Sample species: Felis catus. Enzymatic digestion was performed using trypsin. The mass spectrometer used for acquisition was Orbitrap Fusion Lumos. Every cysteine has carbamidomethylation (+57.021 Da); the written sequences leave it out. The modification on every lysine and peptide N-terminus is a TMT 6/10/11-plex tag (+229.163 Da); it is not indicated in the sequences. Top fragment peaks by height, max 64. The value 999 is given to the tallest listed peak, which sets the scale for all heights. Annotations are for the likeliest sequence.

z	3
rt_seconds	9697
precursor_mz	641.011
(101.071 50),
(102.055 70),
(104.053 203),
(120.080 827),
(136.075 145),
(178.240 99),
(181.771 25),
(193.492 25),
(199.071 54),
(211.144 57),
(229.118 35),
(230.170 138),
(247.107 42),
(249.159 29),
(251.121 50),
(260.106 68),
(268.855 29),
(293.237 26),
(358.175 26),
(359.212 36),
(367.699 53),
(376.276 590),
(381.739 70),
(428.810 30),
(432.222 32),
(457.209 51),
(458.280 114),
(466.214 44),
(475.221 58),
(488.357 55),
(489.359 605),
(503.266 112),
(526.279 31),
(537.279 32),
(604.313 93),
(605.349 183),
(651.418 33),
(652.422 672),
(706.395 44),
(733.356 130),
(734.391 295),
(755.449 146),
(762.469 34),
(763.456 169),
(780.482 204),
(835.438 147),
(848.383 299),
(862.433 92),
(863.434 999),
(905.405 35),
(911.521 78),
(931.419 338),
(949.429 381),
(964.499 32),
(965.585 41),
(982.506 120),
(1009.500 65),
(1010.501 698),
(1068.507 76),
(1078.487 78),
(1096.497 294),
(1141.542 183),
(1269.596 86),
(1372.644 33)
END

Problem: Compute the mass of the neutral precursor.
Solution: The value is 1920.011 Da, the product of (m/z − 1.00728) and 3.

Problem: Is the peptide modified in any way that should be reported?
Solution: Nope.

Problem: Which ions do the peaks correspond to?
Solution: y1 +K 376.276 | y2 +L 489.359 | y3 +Y 652.422 | y4 +Q 780.482 | y5 +M 911.521 | b2 +LD 458.280 | b3 +F 605.349 | b4 +E 734.391 | b5 +E 863.434 | b6 +F 1010.501 | b7 +M 1141.542 | b8 +Q 1269.596 | y4-H2O 762.469 | y4-NH3 763.456 | a4 706.395 | a5 835.438 | a6 982.506 | int MQ 260.106 | imm Q 101.071 | imm E 102.055 | imm M 104.053 | imm F 120.080 | imm Y 136.075 | intact tag 230.170

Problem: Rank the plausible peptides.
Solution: LDFEEFMQYLK, firm

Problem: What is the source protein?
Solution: EF-hand domain-containing protein (SLC25A24, A0ABI7Y9C3), residues 75 to 85 (other genes whose proteins hold it: 1).

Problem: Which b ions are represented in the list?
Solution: b2, b3, b4, b5, b6, b7 and b8.

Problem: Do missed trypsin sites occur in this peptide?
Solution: None present.